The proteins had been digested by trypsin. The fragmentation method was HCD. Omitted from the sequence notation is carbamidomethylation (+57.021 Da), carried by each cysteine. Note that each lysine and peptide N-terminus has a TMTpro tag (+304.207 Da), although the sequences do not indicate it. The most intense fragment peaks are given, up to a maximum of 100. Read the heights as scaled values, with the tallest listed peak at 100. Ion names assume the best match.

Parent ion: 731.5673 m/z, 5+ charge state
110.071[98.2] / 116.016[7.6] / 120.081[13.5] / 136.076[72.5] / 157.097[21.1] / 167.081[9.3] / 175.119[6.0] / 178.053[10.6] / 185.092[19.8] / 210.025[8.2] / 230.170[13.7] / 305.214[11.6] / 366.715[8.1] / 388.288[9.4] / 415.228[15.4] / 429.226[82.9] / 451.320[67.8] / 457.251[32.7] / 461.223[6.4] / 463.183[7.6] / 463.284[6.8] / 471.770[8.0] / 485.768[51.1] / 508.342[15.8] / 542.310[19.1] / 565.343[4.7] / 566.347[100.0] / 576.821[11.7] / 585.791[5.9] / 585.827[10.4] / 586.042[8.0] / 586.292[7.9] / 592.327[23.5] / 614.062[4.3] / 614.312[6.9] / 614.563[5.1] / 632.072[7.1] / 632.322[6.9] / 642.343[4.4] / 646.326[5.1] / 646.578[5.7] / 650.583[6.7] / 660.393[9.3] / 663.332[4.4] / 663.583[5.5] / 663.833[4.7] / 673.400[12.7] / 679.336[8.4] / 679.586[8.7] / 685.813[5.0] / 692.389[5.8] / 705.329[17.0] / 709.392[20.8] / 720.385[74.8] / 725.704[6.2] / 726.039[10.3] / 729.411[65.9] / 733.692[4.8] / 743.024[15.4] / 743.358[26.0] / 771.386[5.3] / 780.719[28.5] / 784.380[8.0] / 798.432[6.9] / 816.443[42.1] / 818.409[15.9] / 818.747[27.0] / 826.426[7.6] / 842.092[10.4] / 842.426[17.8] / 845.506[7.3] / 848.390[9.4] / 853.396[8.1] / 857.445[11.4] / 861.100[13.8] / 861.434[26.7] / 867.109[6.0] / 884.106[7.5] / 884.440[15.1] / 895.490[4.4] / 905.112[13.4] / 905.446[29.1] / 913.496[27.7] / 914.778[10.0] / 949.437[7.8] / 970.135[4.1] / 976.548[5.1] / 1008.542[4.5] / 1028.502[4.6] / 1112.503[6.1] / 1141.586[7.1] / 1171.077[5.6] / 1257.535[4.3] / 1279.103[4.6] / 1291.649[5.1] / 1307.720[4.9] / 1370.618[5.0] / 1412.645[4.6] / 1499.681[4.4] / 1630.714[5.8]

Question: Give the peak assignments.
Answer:
451.320  y1 +K
566.347  y2 +D
729.411  y3 +Y
816.443  y4 +S
913.496  y5 +P
457.251  y5²⁺
463.284  b2 +SA
592.327  b3 +E
720.385  b4 +Q
857.445  b5 +H
429.226  b5²⁺
485.768  b6²⁺ +L
542.310  b7²⁺ +I
585.827  b8²⁺ +S
853.396  b12²⁺
705.329  b15³⁺ +HDR
743.024  b16³⁺ +I
780.719  b17³⁺ +L
818.409  b18³⁺ +L
842.092  b19³⁺ +A
861.100  b20³⁺ +G
798.432  y4-H2O
895.490  y5-H2O
576.821  b8-H2O²⁺
642.343  b9-H2O²⁺
692.389  a4
157.097  int. PS-CO
167.081  int. PS-H2O
185.092  int. PS
463.183  int. PSYD
110.071  immonium H
136.076  immonium Y
305.214  cleaved tag
743.358  b16³⁺ M+1
818.747  b18³⁺ M+1
842.426  b19³⁺ M+1
861.434  b20³⁺ M+1

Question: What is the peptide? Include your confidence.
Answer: SAEQHLISMCEDHDRILLAGCPSYDK
How sure: 99%

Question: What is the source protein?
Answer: Bifunctional UDP-N-acetylglucosamine 2-epimerase/N-acetylmannosamine kinase (Gne, Q91WG8, Mus musculus), residues 163 to 188.

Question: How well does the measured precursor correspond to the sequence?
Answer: The error is +1.9 ppm, given a calculated m/z of 731.5659.